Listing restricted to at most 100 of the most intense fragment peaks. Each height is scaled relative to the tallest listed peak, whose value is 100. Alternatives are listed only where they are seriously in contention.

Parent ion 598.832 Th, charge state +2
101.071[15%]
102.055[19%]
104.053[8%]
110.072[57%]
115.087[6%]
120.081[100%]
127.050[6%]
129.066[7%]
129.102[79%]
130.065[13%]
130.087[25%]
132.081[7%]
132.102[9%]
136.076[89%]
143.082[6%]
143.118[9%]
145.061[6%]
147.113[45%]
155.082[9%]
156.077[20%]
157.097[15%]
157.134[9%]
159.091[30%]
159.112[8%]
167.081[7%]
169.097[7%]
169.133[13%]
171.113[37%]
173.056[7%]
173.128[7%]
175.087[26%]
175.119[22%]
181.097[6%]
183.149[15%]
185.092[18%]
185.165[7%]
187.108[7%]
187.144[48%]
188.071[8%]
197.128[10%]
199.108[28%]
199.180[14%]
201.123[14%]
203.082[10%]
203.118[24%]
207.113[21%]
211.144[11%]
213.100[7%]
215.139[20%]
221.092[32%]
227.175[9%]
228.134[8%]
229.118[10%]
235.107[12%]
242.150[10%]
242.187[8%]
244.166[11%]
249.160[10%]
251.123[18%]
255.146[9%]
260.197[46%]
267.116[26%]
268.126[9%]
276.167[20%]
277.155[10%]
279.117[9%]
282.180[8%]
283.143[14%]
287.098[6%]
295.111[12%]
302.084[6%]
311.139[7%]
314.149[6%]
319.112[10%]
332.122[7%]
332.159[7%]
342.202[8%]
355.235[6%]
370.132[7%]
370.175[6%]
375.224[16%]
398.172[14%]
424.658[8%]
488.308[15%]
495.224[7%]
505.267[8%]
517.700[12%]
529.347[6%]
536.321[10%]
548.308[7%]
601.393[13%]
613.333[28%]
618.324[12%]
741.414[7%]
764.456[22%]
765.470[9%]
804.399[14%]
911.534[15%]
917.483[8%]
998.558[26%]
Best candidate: TPSFYLLDLK
P(correct): 99%
Backbone bonds with an ion: 8 of 9 | From protein: Eukaryotic translation initiation factor 3 subunit B (eIF3b, Q0E940) | Protein positions: 323-332 | Observed mass: 1195.649 Da
Labelled peaks:
y1: 147.113
y2: 260.197
y3: 375.224
y4: 488.308
y5: 601.393
y6: 764.456
y8: 998.558
y9++: 548.308
b2: 199.108
y1-H2O: 129.102
y1-NH3: 130.087
y2-H2O: 242.187
b2-H2O: 181.097
b3-H2O: 268.126
a2: 171.113
internal-PSF-H2O: 314.149
internal-PSF: 332.159
internal-LLD: 342.202
internal-SFY: 398.172
internal-PSFY: 495.224
internal-YLLD: 505.267
immonium F: 120.081
immonium Y: 136.076

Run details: The sample was prepared from Drosophila melanogaster. Digestion: trypsin. The measurements used Q Exactive as the mass spectrometer and HCD for fragmentation.